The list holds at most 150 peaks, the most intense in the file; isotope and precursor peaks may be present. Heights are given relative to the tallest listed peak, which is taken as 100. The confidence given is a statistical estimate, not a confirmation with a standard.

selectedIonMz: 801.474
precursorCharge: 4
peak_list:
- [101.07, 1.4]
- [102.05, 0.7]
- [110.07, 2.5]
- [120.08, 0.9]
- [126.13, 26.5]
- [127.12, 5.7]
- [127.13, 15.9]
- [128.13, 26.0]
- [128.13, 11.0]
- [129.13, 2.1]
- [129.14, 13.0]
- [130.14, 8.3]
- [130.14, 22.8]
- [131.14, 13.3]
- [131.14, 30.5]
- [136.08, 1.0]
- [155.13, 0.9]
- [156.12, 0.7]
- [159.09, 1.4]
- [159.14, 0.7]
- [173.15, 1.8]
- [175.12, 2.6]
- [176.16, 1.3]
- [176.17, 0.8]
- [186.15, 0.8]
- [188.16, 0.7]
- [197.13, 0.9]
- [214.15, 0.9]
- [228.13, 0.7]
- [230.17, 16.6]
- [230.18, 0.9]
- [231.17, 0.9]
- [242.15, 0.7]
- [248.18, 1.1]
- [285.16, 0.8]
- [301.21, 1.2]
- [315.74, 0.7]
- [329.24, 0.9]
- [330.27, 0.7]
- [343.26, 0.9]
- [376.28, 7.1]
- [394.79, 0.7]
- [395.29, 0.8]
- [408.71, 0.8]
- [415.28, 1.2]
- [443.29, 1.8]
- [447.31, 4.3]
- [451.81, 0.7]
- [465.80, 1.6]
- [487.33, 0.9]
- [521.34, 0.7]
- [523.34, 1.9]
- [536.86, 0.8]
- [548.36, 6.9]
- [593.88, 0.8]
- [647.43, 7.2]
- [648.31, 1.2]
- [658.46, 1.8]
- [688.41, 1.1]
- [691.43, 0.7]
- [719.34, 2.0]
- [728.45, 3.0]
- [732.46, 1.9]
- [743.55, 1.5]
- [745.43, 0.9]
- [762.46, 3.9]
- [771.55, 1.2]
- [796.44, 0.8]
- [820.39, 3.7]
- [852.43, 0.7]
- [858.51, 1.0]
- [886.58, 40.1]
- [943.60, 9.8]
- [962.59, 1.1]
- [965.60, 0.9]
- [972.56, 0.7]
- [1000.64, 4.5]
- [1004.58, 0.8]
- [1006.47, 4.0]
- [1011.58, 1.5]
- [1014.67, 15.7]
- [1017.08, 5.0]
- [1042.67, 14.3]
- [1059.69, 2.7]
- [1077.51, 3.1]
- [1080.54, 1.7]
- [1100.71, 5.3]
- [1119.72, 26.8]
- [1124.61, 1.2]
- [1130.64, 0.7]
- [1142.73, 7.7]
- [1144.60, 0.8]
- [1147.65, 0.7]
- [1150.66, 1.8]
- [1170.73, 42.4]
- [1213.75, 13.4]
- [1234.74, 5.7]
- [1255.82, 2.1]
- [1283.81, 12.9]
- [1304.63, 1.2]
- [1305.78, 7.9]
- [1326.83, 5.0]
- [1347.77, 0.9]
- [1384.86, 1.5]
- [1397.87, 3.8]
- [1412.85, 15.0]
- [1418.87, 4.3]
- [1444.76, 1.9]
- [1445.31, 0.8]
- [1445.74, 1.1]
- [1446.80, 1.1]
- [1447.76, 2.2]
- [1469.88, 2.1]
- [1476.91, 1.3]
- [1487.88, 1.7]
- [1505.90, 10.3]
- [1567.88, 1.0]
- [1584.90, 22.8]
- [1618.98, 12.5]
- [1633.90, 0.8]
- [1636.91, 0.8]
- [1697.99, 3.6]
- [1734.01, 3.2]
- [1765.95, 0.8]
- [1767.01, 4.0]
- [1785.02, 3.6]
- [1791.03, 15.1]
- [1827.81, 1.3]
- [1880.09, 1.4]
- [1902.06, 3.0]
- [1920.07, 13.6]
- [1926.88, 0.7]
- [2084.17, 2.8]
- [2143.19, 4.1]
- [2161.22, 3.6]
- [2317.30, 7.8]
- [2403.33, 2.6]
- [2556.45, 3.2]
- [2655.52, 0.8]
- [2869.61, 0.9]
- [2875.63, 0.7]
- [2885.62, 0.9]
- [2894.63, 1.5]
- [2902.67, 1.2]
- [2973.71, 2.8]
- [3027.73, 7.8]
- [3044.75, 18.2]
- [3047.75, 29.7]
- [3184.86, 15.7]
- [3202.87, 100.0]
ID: (tmt)-AK(tmt)LDGVQLEGDLSLADK(tmt)DVTAK(tmt)
Confidence in the match: 0.99
Molecular formula: C130[13C]16H248N30[15N]4O44
Calculated monoisotopic mass: 3201.8632 Da
Bond coverage: 21 of 21
Organism: Homo sapiens
Precursor neutral mass: 3201.867 Da
Annotation: 101.07: Q immonium | 102.05: E immonium | 126.13: tag reporter | 127.12: tag reporter | 127.13: tag reporter | 128.13: tag reporter | 128.13: tag reporter | 129.13: tag reporter | 129.14: tag reporter | 130.14: tag reporter | 130.14: tag reporter | 131.14: tag reporter | 131.14: tag reporter | 214.15: int(QL-CO) | 228.13: int(VQ) | 230.17: intact tag | 231.17: intact tag 13C | 242.15: int(QL) | 285.16: int(GVQ) | 301.21: b1 | 376.28: y1 | 447.31: y2 | 548.36: y3 | 647.43: y4 | 658.46: b2 | 743.55: a3 | 745.43: y5-NH3 | 762.46: y5 | 771.55: b3 | 886.58: b4 | 943.60: b5 | 1014.67: a6 | 1017.08: y15^2 | 1042.67: b6 | 1119.72: y6 | 1130.64: y17^2 | 1142.73: a7 | 1170.73: b7 | 1234.74: y7 | 1255.82: a8 | 1283.81: b8 | 1305.78: y8 | 1384.86: a9 | 1412.85: b9 | 1418.87: y9 | 1469.88: b10 | 1487.88: y10-H2O | 1505.90: y10 | 1567.88: b11-NH3 | 1584.90: b11 | 1618.98: y11 | 1697.99: b12 | 1734.01: y12 | 1767.01: b13-H2O | 1785.02: b13 | 1791.03: y13 | 1880.09: b14-H2O | 1902.06: y14-H2O | 1920.07: y14 | 2084.17: b16 | 2143.19: y16-H2O | 2161.22: y16 | 2317.30: y18 | 2556.45: b18 | 2655.52: b19 | 2902.67: y21 | 3202.87: p

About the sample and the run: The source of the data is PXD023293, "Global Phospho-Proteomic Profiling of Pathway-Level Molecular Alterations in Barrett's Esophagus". Source species: Homo sapiens. Experimental condition: material: esophageal biopsy; multiplexed: Barrett's esophagus, paired adjacent normal and non-Barrett's control biopsies. The digest was prepared with trypsin. Spectra from Q Exactive HF-X. Fragment peaks have been charge-reduced to 1+ wherever their charge could be determined.